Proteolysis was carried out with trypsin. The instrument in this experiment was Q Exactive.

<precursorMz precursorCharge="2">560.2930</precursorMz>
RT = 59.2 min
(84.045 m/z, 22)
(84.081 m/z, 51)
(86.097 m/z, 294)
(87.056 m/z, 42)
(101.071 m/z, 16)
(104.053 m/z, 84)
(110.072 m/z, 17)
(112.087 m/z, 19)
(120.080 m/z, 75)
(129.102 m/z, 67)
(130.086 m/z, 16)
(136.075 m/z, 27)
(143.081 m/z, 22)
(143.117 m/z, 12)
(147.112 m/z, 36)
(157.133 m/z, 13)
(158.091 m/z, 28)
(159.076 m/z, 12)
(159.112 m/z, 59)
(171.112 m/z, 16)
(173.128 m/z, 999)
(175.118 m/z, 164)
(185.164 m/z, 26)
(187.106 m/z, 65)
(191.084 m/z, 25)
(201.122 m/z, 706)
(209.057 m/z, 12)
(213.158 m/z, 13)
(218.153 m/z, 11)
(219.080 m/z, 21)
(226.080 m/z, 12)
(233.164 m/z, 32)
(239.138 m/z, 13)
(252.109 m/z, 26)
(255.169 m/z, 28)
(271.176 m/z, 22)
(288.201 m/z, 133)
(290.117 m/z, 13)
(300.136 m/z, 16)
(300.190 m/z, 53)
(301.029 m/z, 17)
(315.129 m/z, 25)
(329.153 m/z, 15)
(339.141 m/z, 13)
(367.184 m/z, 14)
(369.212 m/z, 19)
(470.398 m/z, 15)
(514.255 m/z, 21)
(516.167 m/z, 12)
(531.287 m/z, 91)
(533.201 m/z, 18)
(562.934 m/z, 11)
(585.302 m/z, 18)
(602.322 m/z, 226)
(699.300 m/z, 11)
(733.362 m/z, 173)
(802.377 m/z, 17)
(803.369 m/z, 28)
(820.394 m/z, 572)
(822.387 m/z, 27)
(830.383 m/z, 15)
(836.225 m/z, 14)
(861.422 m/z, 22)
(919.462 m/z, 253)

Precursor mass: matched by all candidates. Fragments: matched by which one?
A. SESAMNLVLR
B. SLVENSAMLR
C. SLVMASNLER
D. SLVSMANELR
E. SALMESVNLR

The answer is D, SLVSMANELR.

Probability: 99%
Peak identities: 84.05 immonium E-H2O; 86.10 immonium L/I; 87.06 immonium N; 104.05 immonium M; 112.09 immonium R-NH3; 158.09 y1-NH3; 159.11 int VS-CO; 173.13 a2; 175.12 y1; 185.16 int LV-CO; 187.11 int VS; 191.08 int SM-CO; 201.12 b2; 213.16 int LV; 219.08 int SM; 271.18 y2-NH3; 288.20 y2; 290.12 int SMA; 300.19 b3; 315.13 int ANE; 367.18 y6(2+); 369.21 b4-H2O; 514.26 y4-NH3; 531.29 y4; 585.30 y5-NH3; 602.32 y5; 733.36 y6; 802.38 y7-H2O; 803.37 y7-NH3; 820.39 y7; 919.46 y8